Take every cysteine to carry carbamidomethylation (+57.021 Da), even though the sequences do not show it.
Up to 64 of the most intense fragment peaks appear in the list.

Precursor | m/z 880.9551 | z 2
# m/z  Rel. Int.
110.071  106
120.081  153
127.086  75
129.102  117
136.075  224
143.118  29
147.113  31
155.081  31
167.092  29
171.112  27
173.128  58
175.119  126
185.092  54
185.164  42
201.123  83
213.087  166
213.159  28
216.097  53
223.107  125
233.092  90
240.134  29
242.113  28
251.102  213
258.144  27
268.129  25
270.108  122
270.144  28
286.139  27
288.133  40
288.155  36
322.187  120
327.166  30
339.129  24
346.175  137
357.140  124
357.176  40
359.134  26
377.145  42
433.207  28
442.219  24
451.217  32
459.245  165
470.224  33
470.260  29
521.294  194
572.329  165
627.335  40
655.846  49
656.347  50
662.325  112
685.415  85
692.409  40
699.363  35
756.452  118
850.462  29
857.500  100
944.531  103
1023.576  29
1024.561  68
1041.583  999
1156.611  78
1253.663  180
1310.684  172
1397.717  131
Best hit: YSLSGPDPSTAILHFR
P(correct): 99%
Modified residues: none
Formula: C80H121N21O24
Theoretical neutral mass: 1759.8893 Da
Explained intensity: 87%
Backbone bonds with an ion: 14 of 15
Source protein: Microsomal glutathione S-transferase 1 (MGST1, P10620)
Protein positions: 93-108
Species: Homo sapiens
Observed mass: 1759.896 Da
Stretches of unproven order: Y1-S2
Fragment matches: 175.119 [y1], 322.187 [y2], 459.245 [y3], 572.329 [y4], 685.415 [y5], 756.452 [y6], 857.500 [y7], 944.531 [y8], 1041.583 [y9], 521.294 [y9^2], 1156.611 [y10], 1253.663 [y11], 627.335 [y11^2], 1310.684 [y12], 655.846 [y12^2], 1397.717 [y13], 699.363 [y13^2], 251.102 [b2], 451.217 [b4], 442.219 [y3-NH3], 1023.576 [y9-H2O], 1024.561 [y9-NH3], 233.092 [b2-H2O], 346.175 [b3-H2O], 433.207 [b4-H2O], 223.107 [a2], 127.086 [GP-CO internal], 155.081 [GP internal], 173.128 [SL-CO internal], 185.092 [PS internal], 201.123 [SL internal], 213.087 [PD internal], 240.134 [LSG-H2O internal], 242.113 [SGP internal], 258.144 [LSG internal], 268.129 [PST-H2O internal], 270.108 [GPD internal], 270.144 [SLS-H2O internal], 286.139 [PST internal], 288.155 [SLS internal], 357.140 [SGPD internal], 357.176 [PSTA internal], 470.260 [PSTAI internal], 110.071 [immonium H], 120.081 [immonium F], 136.075 [immonium Y], 656.347 [y12^2 13C]

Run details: Sample source (organism): Homo sapiens. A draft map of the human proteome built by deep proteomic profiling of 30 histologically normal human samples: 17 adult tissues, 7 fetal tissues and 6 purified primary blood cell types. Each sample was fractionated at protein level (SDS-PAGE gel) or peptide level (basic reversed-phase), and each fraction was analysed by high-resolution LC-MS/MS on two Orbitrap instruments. Experimental condition: clinical group: histologically normal; time: adult; material: adrenal gland; extract: SDS-PAGE gel protein fractionation; method: gel fractionation, LTQ Orbitrap Velos; fraction: 26. How were the ions fragmented? By HCD.